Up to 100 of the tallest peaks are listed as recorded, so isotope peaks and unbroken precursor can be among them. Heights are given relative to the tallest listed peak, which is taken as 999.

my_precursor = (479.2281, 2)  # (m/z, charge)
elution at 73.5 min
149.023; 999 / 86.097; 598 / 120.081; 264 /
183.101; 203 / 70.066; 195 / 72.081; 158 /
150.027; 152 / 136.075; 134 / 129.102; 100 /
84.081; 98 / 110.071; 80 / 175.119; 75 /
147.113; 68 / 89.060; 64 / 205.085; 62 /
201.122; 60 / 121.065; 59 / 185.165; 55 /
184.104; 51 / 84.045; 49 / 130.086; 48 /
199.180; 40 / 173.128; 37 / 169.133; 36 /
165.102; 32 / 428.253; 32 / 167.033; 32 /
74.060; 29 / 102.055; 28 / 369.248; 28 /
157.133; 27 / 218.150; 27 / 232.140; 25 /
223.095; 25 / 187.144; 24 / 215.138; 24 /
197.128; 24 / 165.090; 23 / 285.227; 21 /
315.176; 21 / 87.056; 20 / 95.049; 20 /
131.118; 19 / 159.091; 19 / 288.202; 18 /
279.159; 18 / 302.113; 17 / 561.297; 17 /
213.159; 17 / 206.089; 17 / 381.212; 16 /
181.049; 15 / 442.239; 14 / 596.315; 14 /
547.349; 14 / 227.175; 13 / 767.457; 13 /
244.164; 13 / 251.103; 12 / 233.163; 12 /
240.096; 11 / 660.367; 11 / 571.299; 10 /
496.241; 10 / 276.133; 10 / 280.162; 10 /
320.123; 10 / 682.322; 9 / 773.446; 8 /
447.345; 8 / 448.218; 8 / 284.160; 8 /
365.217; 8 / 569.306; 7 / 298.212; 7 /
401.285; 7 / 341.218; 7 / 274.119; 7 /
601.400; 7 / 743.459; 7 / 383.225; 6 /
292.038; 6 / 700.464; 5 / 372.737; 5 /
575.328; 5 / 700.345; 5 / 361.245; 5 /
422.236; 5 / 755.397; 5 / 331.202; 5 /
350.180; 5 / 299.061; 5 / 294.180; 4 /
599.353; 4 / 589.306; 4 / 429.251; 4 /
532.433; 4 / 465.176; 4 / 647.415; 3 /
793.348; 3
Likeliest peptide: FQWDYAK
Probability: 0.85
Other possibilities: other (prob. 0.15)
Theoretical neutral mass: 956.4392 Da | Precursor mass error: +2.5 ppm | Intensity explained: 20%
Identified fragments: 84.045 (Q-17 immonium), 84.081 (K-17 immonium), 120.081 (F immonium), 129.102 (y(1)-18), 130.086 (y(1)-17), 136.075 (Y immonium), 147.113 (y(1)), 159.091 (W immonium), 201.122 (y(2)-17), 218.150 (y(2)), 276.133 (b(2)), 381.212 (y(3)), 496.241 (y(4)), 682.322 (y(5)), 793.348 (y(6)-17)

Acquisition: The sample material stems from Schistosoma mansoni. The digest was prepared with trypsin.